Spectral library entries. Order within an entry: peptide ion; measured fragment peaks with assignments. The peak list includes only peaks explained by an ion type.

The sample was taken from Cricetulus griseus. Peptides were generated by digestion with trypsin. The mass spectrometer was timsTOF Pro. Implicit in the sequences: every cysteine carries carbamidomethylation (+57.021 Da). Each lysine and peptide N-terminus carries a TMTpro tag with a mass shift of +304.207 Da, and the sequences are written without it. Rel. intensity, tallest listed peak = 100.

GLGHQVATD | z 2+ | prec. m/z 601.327
896.523|7 b6
797.465|21 b5
779.442|3 b5-H2O
669.399|37 b4
641.404|17 a4
532.340|47 b3
504.346|1 a3
475.319|5 b2
447.325|3 a2
436.232|1 LGHQ internal
362.237|3 b1
323.148|1 GHQ internal
111.074|2 imm. H isotope
110.072|100 imm. H
Confidence: fairly high